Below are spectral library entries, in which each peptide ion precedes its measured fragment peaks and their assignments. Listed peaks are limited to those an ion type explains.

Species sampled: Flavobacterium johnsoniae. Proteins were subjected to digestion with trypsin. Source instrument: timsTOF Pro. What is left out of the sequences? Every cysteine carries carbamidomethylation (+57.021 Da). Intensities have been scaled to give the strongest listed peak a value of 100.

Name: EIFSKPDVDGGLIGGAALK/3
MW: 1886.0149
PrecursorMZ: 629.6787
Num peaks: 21
215.137 8 a2
257.124 6 internal GGAA
372.189 6 b3-H2O
402.268 5 y4
428.216 5 internal SKPD
459.292 15 y5
516.314 100 y6
641.852 6 y14^2+
742.484 13 y8
749.420 8 y16^2+
799.392 8 b7-H2O
799.500 6 y9
856.527 17 y10
971.548 16 y11
1070.523 8 b10-H2O
1127.538 25 b11-H2O
1145.559 15 b11
1240.605 13 b12-H2O
1282.700 13 y14
1410.799 9 y15
1644.896 79 y17
Conf.: 99%

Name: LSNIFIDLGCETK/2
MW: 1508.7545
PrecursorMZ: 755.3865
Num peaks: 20
297.156 30 b3-H2O
315.166 100 b3
400.253 68 a4
411.226 6 b4-NH3
428.250 69 b4
462.235 30 internal SNIF
489.271 10 internal IFID
537.234 7 y4
547.325 26 a5
557.309 6 b5-H2O
575.319 62 b5
594.253 69 y5
671.378 27 b6-NH3
707.338 43 y6
786.409 11 b7-NH3
803.423 8 b7
822.368 58 y7
935.452 45 y8
1082.521 71 y9
1083.524 75 y9 isotope
Conf.: 99%

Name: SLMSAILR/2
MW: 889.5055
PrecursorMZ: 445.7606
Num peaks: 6
384.255 1 y3-NH3
401.290 3 y3
472.321 11 y4
559.355 64 y5
672.387 5 y6-H2O
690.398 100 y6
Conf.: 99%

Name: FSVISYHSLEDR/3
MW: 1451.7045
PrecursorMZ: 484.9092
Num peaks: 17
301.132 5 internal YH
316.165 9 b3-H2O
370.168 6 y6-NH3^2+
378.689 42 y6^2+
419.181 7 y3
460.219 37 y7^2+
494.729 6 y8-H2O^2+
560.274 57 y9^2+
619.310 85 y5
644.319 14 y11-H2O^2+
738.353 9 y6-H2O
756.366 59 y6
919.424 21 y7
988.465 10 y8-H2O
1006.475 100 y8
1218.629 26 y10
1305.652 82 y11
Conf.: 99%